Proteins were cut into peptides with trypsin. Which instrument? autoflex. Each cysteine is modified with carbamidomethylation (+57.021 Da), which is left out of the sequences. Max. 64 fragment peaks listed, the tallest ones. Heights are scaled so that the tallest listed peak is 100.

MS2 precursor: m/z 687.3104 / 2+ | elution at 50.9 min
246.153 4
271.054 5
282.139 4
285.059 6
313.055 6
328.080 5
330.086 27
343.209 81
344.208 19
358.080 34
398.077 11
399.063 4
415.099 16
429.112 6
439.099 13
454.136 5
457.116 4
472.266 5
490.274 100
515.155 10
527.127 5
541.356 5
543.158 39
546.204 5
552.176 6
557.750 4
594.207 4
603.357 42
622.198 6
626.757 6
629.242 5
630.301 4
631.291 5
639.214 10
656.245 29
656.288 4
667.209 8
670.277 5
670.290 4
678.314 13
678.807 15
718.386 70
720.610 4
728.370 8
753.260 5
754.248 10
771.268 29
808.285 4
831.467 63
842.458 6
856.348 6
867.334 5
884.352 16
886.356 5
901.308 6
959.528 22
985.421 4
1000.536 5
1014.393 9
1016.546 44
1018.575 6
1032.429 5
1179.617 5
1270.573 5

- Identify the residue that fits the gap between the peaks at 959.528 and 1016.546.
  The difference is 57.018, which corresponds to glycine (G), residue mass 57.021.

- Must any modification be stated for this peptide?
  Yes. Modification entry: phosphorylation on Y2.

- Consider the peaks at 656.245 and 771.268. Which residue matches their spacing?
  The distance between the peaks is 115.023, which fits the residue mass of aspartate (D), 115.027.

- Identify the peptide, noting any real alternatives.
  NY[+79.9663]GQLDIFPAR (0.99)

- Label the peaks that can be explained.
  y4 490.27; y3 343.21; y6 718.39; y7 831.47; y9 1016.55; y5 603.36; b4 543.16; b2 358.08; b5 656.25; b6 771.27; a2 330.09; y8 959.53; b3 415.10; b7 884.35; precursor-NH3++ 678.81; precursor-H2O++ 678.31; b3-NH3 398.08; b5-NH3 639.21; b6-NH3 754.25; b8-NH3 1014.39; int. Y[+79.9663]GQ 429.11; y4-H2O 472.27; b7-NH3 867.33; b6-H2O 753.26; y10++ 630.30; y2 246.15

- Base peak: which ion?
  Peak at m/z 490.274, assigned y4: the last 4 residues (FPAR), charge 1+.

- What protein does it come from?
  Mucin-1 (MUC1, P15941), residues 1190 to 1200.

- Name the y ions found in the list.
  y2, y3, y4, y5, y6, y7, y8, y9 and y10.

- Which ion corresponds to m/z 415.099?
  Identity of m/z 415.099: b3 - the first 3 residues (NYG), charge 1+.